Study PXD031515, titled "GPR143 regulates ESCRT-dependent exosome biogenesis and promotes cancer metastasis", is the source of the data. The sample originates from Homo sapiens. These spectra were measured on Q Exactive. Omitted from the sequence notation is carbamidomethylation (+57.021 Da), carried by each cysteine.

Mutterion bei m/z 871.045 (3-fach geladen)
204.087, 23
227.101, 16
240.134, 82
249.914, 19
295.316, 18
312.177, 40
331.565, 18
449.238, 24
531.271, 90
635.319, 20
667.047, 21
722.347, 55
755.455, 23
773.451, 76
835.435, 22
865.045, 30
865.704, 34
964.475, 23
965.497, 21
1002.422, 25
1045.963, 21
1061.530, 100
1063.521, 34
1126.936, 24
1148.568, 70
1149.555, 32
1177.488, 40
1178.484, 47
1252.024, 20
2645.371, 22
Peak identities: 1061.53 = y8, 531.27 = y8++, 240.13 = b2-H2O, 1148.57 = y9, 722.35 = y5, 1177.49 = y19++, 312.18 = y2, 1149.56 = y9 iso1, 865.05 = prec-H2O+++, 449.24 = y3, 964.48 = y7, 835.44 = y6, 635.32 = y4, 227.10 = internal-PE
Hits:
* EKTYSECEDGTYSPEISWHHR: almost certain
Calculated monoisotopic mass: 2610.1081 Da; Source protein: Phosphatidylserine synthase 1 (PTDSS1, P48651); Residues: 413-433; Organism: Homo sapiens; Order not fixed by the main ion series: E1-K2, T3-Y12, H20-R21